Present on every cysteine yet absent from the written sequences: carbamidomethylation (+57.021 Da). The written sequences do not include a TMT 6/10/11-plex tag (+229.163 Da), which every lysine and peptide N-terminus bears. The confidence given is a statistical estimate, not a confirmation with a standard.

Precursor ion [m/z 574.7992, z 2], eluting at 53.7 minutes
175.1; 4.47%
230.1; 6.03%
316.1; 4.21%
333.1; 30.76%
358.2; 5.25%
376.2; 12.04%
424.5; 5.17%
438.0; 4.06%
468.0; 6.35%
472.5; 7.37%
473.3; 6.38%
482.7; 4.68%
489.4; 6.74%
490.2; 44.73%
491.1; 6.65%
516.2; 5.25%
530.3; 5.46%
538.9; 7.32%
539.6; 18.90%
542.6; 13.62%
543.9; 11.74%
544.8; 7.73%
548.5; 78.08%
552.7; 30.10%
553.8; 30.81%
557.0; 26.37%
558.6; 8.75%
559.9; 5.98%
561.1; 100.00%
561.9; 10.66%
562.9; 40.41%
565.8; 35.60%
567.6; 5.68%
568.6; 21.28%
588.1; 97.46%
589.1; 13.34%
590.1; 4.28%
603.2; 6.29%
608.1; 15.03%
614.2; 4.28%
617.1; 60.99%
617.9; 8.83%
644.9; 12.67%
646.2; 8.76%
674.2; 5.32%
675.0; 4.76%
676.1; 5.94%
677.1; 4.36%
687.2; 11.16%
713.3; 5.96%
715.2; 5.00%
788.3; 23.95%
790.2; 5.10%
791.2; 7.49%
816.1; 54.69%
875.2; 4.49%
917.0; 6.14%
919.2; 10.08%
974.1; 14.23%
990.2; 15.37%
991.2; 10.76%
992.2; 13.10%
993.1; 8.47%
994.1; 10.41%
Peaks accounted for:
* 175.1 = y1
* 333.1 = y3
* 561.1 = y5
* 676.1 = y6
* 588.1 = b3
* 687.2 = b4
* 816.1 = b5
* 565.8 = prec-H2O++
* 561.9 = y5 13C
* 589.1 = b3 13C
Best hit: GWDVETGR
Confidence in the match: strong
Other possibilities: none
Modifications: only the fixed ones; Cleavages seen: 5 of 7; Organism: Mus musculus; Measured neutral mass: 1147.584 Da; Order not fixed by the main ion series: G1-W2, T6-G7

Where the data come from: Organism: Mus musculus. The sample was digested using trypsin. Ion dissociation was performed by CID. Fragment masses are of low resolution, good to about 0.5 m/z.